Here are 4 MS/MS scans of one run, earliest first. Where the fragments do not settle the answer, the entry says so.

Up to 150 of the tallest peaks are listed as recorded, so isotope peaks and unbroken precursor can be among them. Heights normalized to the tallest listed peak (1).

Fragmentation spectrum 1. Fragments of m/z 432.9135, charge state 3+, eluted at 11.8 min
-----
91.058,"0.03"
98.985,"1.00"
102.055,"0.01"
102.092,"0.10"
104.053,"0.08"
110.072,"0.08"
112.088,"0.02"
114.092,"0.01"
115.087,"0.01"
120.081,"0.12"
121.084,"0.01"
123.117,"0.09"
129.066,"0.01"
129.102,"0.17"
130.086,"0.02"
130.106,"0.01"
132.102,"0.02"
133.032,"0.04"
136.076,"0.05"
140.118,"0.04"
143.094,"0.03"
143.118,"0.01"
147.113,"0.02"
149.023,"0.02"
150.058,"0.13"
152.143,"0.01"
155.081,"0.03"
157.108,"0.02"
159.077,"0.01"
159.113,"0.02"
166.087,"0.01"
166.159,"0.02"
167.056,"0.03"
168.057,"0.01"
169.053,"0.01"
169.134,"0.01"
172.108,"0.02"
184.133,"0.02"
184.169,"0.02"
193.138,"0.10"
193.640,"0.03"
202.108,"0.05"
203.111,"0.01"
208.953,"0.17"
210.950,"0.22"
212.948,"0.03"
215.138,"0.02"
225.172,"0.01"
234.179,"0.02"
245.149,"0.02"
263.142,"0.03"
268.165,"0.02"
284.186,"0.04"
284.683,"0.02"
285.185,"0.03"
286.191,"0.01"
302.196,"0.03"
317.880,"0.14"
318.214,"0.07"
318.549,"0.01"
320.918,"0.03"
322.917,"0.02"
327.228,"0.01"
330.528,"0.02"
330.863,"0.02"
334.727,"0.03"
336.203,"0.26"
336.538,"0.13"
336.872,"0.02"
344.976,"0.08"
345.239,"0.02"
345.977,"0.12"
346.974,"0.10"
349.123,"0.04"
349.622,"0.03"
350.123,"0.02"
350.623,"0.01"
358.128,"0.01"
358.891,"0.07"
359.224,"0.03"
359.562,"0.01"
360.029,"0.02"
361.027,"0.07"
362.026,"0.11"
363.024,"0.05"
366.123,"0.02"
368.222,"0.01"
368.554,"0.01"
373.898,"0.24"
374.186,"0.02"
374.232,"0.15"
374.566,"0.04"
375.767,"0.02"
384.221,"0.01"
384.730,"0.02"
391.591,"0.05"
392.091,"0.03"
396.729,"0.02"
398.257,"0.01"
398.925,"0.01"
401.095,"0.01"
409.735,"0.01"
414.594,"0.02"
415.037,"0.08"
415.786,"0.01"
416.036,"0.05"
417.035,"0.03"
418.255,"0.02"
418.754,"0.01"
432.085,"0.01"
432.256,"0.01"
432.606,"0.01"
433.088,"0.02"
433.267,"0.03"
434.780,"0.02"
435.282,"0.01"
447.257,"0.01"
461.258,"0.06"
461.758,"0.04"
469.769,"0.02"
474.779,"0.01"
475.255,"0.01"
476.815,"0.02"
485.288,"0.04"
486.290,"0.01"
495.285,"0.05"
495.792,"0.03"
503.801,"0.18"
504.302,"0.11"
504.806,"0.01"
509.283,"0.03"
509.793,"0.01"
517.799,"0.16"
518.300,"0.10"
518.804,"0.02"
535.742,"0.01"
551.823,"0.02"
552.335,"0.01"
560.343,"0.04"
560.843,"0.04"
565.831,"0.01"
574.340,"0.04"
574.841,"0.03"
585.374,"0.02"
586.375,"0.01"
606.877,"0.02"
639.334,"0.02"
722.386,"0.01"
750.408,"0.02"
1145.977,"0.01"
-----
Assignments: 517.799 = b(8)++, 150.058 = y(1)+, 518.300 = b(8)++ iso1, 104.053 = Imm-M, 461.258 = b(7)++, 136.076 = Imm-Y, 574.340 = b(9)++, 461.758 = b(7)++ iso1, 574.841 = b(9)++ iso1, 509.283 = b(8)-NH3++, 263.142 = y(2)+, 112.088 = Imm-R-NH3, 518.804 = b(8)++ iso2, 639.334 = b(4)+, 750.408 = b(5)-NH3+, 157.108 = b(2)++, 565.831 = b(9)-NH3++, 384.221 = b(5)++
Proposed sequence: RRYYKPGLLM (prob. 90%)
Monoisotopic mass: 1295.7172 Da; Mass error: +1.1 ppm; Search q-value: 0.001

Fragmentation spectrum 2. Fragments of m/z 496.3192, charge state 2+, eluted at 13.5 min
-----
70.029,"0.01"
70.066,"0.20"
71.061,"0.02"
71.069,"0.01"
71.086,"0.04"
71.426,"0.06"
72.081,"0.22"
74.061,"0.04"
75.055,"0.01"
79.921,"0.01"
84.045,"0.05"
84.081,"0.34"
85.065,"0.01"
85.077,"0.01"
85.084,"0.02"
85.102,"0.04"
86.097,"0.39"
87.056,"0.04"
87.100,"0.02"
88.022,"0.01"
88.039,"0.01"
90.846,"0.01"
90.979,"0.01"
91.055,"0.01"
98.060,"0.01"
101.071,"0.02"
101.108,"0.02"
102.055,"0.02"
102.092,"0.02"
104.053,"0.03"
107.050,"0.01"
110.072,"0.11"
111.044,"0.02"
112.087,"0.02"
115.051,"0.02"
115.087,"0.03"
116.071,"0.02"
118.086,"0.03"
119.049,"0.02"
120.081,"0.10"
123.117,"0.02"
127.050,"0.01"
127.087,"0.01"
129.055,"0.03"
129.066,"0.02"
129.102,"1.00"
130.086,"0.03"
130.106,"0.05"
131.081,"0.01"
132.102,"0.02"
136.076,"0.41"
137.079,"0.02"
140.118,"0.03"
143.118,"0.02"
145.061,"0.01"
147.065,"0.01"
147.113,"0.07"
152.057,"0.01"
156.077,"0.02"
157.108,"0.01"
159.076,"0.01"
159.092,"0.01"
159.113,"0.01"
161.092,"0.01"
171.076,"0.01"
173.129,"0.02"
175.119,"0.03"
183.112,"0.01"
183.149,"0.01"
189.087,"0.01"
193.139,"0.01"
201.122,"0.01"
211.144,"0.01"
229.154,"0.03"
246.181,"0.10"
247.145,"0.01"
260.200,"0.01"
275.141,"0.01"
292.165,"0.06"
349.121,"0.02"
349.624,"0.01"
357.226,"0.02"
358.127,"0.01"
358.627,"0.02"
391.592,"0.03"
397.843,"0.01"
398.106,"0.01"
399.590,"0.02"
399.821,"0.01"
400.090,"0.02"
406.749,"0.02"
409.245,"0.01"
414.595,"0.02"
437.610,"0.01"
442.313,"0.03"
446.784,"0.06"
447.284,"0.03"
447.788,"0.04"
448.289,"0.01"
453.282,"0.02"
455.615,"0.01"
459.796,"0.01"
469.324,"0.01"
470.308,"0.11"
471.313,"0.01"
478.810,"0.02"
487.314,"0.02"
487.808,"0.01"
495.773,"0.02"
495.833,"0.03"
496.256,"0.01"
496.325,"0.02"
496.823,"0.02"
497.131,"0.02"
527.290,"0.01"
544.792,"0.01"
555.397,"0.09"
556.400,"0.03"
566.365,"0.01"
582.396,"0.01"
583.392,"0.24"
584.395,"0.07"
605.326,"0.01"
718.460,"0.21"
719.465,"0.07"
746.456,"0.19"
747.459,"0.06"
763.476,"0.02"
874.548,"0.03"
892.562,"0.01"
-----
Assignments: 136.076 = Imm-Y, 86.097 = Imm-L/I, 84.081 = Imm-K-NH3, 583.392 = b(5)+, 72.081 = Imm-V, 718.460 = a(6)+, 746.456 = b(6)+, 470.308 = b(4)+, 246.181 = y(2)+, 555.397 = a(5)+, 584.395 = b(5)+ iso1, 719.465 = a(6)+ iso1, 747.459 = b(6)+ iso1, 74.061 = Imm-T, 442.313 = a(4)+, 118.086 = y(1)+, 229.154 = y(2)-NH3+, 556.400 = a(5)+ iso1, 874.548 = b(7)+, 137.079 = Imm-Y iso1, 487.314 = precursor-H2O++, 357.226 = b(3)+, 101.108 = Imm-K, 87.100 = Imm-L/I iso1, 453.282 = b(4)-NH3+, 112.087 = Imm-R-NH3, 85.084 = Imm-K-NH3 iso1, 566.365 = b(5)-NH3+, 487.808 = precursor-NH3++, 471.313 = b(4)+ iso1, 409.245 = y(3)+
Proposed sequence: RTVILYKV (prob. 80%)

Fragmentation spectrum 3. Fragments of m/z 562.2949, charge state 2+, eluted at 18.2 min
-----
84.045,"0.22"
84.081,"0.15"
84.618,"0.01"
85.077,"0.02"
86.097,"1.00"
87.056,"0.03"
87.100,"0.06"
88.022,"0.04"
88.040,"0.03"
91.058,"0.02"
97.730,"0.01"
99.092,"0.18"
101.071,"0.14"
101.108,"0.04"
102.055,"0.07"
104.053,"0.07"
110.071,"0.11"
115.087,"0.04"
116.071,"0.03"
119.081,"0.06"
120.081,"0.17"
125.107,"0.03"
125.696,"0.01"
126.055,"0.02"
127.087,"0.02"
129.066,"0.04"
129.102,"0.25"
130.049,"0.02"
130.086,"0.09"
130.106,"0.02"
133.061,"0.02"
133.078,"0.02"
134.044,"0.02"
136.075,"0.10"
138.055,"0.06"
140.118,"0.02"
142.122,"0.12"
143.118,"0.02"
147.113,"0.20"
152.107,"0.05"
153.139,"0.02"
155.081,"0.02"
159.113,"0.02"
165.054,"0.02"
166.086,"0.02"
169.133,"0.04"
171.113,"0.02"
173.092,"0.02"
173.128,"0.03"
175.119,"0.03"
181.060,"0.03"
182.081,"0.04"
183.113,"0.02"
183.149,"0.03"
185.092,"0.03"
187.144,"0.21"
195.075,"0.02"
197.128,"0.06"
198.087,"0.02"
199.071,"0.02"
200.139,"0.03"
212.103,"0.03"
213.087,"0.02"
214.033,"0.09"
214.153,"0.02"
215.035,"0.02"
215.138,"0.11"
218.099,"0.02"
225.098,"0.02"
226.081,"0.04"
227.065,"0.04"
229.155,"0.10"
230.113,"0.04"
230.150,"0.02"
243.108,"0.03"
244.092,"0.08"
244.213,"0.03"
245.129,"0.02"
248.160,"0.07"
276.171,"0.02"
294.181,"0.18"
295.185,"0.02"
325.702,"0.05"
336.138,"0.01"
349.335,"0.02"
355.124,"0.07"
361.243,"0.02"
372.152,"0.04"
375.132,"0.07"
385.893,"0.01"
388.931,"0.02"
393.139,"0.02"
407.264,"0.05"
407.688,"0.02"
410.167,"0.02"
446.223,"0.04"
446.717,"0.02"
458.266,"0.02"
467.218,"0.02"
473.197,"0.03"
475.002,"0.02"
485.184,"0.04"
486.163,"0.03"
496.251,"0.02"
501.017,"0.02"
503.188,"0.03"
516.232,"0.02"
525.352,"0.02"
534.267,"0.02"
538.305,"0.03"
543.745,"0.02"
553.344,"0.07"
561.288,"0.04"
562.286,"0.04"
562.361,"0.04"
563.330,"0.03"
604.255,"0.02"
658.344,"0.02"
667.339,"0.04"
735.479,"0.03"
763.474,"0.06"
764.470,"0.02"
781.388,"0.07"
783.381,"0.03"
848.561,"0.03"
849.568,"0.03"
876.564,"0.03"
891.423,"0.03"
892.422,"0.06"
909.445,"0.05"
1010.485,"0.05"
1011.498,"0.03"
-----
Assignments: 86.097 = Imm-L/I, 129.102 = y(1)-H2O+, 84.045 = Imm-E-H2O, 187.144 = a(2)+, 147.113 = y(1)+, 294.181 = y(2)+, 120.081 = Imm-F, 84.081 = Imm-K-NH3, 101.071 = Imm-Q, 215.138 = b(2)+, 130.086 = y(1)-NH3+, 244.092 = int NE, 104.053 = Imm-M, 781.388 = y(6)+, 102.055 = Imm-E, 375.132 = int NEM, 892.422 = y(7)-NH3+, 87.100 = Imm-L/I iso1, 197.128 = b(2)-H2O+, 407.264 = y(3)+, 909.445 = y(7)+, 1010.485 = y(8)+, 230.113 = int TQ, 226.081 = int NE-H2O, 101.108 = Imm-K, 372.152 = int QNE, 446.223 = y(7)-H2O++, 667.339 = y(5)+, 243.108 = int QN, 87.056 = Imm-N, 538.305 = y(4)+, 212.103 = int TQ-H2O, 503.188 = int QNEM, 473.197 = int TQNE, 295.185 = y(2)+ iso1, 446.717 = y(7)-NH3++, 245.129 = int MI, 276.171 = y(2)-H2O+, 130.106 = y(1)-H2O+ iso1
Proposed sequence: LTQNEMIFK (prob. 99%)
Monoisotopic mass: 1122.5743 Da; Mass error: +0.8 ppm; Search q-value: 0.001

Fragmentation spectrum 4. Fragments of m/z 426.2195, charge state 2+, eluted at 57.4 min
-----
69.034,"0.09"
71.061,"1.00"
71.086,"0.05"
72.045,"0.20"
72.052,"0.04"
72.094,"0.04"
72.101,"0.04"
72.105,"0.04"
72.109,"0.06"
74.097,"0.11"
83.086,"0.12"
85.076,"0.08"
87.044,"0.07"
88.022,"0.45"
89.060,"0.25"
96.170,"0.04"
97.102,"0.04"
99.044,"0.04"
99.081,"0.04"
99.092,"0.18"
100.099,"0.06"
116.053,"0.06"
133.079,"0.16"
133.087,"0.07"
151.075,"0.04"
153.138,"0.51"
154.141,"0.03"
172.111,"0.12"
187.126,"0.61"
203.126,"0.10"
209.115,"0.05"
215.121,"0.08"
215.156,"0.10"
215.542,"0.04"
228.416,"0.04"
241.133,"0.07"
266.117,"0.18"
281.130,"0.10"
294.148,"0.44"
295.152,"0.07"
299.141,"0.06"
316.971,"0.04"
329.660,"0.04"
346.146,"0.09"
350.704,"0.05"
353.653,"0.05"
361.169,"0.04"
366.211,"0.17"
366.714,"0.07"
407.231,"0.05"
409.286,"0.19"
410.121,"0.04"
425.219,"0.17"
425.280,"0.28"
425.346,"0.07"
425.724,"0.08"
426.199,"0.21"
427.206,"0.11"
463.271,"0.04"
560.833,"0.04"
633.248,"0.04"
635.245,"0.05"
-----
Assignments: no assignments
Proposed sequence: no peptide assigned

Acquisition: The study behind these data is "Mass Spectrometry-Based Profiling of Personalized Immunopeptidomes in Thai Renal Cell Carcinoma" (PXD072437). The sample material stems from Homo sapiens. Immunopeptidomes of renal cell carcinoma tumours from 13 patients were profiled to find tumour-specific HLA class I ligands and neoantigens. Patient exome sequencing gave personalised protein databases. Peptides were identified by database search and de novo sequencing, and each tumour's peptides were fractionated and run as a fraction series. Sample details: material: kidney tumour tissue; clinical group: renal cell carcinoma; extract: HLA class I immunopeptides (W6/32 immunoprecipitation); fraction: 3. A protease was not used on the sample before the peptides were measured. Mass spectrometer: Q Exactive HF.